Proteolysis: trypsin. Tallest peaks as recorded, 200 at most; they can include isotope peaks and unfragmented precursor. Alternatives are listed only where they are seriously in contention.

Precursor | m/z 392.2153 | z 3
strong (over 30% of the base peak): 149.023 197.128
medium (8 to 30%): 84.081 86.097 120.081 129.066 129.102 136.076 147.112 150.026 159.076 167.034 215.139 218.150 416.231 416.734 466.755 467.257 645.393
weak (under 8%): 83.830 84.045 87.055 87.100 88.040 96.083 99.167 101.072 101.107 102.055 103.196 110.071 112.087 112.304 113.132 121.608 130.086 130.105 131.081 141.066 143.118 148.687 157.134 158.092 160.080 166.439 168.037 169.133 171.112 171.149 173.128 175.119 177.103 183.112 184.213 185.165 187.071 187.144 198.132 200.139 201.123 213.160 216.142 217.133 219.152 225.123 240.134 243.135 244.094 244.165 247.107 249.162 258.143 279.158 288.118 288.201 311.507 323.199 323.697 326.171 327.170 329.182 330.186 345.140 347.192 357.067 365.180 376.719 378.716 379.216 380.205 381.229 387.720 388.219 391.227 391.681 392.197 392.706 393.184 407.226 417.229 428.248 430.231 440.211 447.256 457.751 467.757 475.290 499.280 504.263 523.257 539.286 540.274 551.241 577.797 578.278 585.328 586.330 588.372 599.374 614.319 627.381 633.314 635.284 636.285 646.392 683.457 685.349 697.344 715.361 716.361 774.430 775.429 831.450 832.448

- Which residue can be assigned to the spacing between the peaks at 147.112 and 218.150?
  The spacing comes out at 71.038. That corresponds to alanine (A), residue mass 71.037.

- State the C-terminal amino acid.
  K, that is, lysine.

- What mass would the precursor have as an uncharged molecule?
  The value is 1173.624 Da, the product of (m/z − 1.00728) and 3.

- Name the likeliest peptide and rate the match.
  1. EITGEGLKEAK	high

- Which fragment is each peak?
  84.045: Imm-E-H2O, 84.081: Imm-K-NH3, 86.097: Imm-L/I, 87.100: Imm-L/I M+1, 101.107: Imm-K, 102.055: a1, 129.102: y1-H2O, 130.086: y1-NH3, 130.105: y1-H2O M+1, 147.112: y1, 200.139: y2-H2O, 201.123: y2-NH3, 215.139: a2, 216.142: a2 M+1, 218.150: y2, 219.152: y2 M+1, 225.123: b2-H2O, 243.135: b2, 244.094: internal GEG, 288.118: internal TGE, 311.507: y9 3+, 323.199: y6 2+, 326.171: b3-H2O, 329.182: y3-H2O, 330.186: y3-H2O M+1, 345.140: internal TGEG, 347.192: y3, 378.716: y7-H2O 2+, 379.216: y7-H2O 2+ M+1, 387.720: y7 2+, 407.226: y8-H2O 2+, 416.231: y8 2+, 416.734: y8 2+ M+1, 428.248: internal EGLK, 457.751: y9-H2O 2+, 466.755: y9 2+, 467.257: y9 2+ M+1, 467.757: y9 2+ M+2, 475.290: y4, 588.372: y5, 627.381: y6-H2O, 645.393: y6, 646.392: y6 M+1, 774.430: y7, 775.429: y7 M+1, 831.450: y8, 832.448: y8 M+1